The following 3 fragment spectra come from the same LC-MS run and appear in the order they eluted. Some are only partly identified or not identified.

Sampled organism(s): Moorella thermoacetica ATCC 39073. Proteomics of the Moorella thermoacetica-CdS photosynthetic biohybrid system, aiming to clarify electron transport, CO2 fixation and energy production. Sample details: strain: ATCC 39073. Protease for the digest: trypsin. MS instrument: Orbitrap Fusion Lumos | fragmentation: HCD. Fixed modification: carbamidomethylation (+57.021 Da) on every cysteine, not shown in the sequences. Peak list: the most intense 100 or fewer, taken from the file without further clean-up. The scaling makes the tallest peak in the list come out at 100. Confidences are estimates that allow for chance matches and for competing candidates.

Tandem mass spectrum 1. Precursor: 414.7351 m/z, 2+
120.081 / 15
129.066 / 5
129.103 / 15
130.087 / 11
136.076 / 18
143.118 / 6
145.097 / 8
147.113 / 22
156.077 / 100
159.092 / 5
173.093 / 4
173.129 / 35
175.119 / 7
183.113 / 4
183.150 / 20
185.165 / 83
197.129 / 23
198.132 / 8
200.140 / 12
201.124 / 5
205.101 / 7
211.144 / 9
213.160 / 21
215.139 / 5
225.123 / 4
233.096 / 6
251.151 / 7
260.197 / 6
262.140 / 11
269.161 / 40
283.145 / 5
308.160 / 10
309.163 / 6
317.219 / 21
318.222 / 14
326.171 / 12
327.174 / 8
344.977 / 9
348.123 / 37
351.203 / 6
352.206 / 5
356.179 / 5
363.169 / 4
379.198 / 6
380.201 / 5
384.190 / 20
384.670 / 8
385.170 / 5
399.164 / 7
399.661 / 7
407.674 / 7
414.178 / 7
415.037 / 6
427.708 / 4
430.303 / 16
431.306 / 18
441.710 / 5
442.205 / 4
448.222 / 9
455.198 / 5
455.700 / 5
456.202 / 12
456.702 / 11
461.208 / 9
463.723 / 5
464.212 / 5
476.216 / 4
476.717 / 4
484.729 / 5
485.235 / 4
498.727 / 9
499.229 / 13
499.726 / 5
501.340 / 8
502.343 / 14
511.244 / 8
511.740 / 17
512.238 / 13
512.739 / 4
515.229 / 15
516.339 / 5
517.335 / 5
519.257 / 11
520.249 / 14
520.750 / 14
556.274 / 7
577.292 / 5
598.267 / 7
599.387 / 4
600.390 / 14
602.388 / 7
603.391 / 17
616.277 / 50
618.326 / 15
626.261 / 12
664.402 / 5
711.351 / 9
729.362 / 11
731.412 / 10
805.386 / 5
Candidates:
#1 PLVAWDK	90%
Elemental formula: C40H61N9O10
Observed mass: 827.456 Da
Ions assigned:
| m/z | ion |
|---|---|
| 147.11 | y1 |
| 183.15 | a2 |
| 618.33 | y5 |
| 129.10 | y1-H2O |
| 262.14 | y2 |
| 130.09 | y1-NH3 |
| 519.26 | y4 |
| 731.41 | y6 |
| 211.14 | b2 |
| 448.22 | y3 |
| 159.09 | imm. W |

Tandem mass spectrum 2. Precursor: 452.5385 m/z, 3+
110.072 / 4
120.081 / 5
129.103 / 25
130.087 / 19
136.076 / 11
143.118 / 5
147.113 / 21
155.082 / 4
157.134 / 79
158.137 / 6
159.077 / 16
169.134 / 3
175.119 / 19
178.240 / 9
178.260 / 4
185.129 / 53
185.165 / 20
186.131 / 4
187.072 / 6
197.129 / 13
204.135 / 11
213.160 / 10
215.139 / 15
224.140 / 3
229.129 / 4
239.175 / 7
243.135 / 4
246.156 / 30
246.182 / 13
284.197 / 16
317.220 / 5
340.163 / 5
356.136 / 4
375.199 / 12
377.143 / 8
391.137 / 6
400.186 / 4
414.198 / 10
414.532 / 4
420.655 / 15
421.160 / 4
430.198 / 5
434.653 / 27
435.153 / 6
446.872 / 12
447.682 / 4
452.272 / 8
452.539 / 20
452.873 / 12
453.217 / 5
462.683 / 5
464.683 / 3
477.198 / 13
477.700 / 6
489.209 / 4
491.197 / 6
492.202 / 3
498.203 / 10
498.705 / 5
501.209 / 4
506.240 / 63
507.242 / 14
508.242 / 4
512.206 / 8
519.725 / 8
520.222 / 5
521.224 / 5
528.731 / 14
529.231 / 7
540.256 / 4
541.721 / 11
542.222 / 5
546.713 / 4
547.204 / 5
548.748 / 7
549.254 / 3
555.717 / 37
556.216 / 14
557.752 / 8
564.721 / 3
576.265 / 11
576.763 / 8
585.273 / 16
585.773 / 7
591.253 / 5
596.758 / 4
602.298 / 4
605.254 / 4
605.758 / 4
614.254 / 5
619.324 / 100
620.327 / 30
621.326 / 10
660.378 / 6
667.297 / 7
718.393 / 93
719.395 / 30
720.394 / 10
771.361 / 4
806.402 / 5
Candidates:
#1 DALSEGQEIEVK and a calcium ion in place of two protons (+37.947 Da), position not fixed by the fragments	40%
Observed mass: 1354.594 Da
Ions assigned:
| m/z | ion |
|---|---|
| 129.10 | y1-H2O |
| 147.11 | y1 |
| 452.54 | prec^3+ |
| 130.09 | y1-NH3 |
| 585.27 | y10^2+ |
| 159.08 | a2 |
| 528.73 | y9^2+ |
| 246.18 | y2 |
| 452.87 | prec^3+ iso1 |
| 576.27 | y10-H2O^2+ |
| 414.20 | y11^3+ |
| 519.73 | y9-H2O^2+ |
| 576.76 | y10-H2O^2+ iso1 |
| 585.77 | y10^2+ iso1 |
| 529.23 | y9^2+ iso1 |
| 187.07 | b2 |
| 520.22 | y9-H2O^2+ iso1 |
| 414.53 | y11^3+ iso1 |

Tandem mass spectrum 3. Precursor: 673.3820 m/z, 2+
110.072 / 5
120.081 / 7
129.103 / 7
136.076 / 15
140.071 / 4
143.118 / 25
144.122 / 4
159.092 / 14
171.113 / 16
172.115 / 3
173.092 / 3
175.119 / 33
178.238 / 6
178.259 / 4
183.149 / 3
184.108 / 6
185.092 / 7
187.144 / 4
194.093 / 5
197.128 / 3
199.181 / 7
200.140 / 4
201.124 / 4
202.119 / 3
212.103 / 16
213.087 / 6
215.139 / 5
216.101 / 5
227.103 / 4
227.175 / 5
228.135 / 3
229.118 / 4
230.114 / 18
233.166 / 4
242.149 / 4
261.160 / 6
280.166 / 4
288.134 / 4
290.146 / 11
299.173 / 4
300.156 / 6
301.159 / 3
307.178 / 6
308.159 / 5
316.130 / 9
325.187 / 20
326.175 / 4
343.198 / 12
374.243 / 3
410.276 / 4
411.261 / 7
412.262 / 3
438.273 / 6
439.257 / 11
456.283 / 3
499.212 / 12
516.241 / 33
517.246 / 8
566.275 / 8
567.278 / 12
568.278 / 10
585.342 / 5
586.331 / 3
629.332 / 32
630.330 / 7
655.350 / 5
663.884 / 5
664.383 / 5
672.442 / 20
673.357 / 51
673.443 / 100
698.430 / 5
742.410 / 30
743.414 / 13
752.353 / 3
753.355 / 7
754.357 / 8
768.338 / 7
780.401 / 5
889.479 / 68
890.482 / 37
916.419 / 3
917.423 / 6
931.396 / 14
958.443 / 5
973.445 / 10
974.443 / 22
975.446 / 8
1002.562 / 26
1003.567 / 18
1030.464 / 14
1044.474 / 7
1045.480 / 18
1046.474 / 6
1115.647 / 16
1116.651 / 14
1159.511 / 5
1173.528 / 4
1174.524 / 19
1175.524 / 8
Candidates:
#1 QTLIFIIPEDR via the M+1 peak	99%
Elemental formula: C62H101N15O18
Observed mass: 1344.749 Da (M+1 peak)
Ions assigned:
| m/z | ion |
|---|---|
| 889.48 | y7 |
| 890.48 | y7 iso1 |
| 175.12 | y1 |
| 516.24 | y4 |
| 629.33 | y5 |
| 742.41 | y6 |
| 1002.56 | y8 |
| 325.19 | b3-H2O |
| 230.11 | b2 |
| 1003.57 | y8 iso1 |
| 212.10 | b2-H2O |
| 1115.65 | y9 |
| 1116.65 | y9 iso1 |
| 743.41 | y6 iso1 |
| 499.21 | y4-NH3 |
| 343.20 | b3 |
| 439.26 | b4-NH3 |
| 290.15 | y2 |
| 517.25 | y4 iso1 |
| 630.33 | y5 iso1 |
| 120.08 | imm. F |
| 199.18 | int. LI-CO |
| 261.16 | int. IF |
| 438.27 | b4-H2O |
| 213.09 | b2-NH3 |
| 227.18 | int. LI |
| 215.14 | int. TL |
| 698.43 | b6-H2O |
| 585.34 | b5-H2O |
| 326.18 | b3-NH3 |
| 233.17 | int. IF-CO |
| 227.10 | int. PE |
| 187.14 | int. TL-CO |
| 374.24 | int. LIF |
| 456.28 | b4 |
| 197.13 | int. TL-H2O |
| 202.12 | a2 |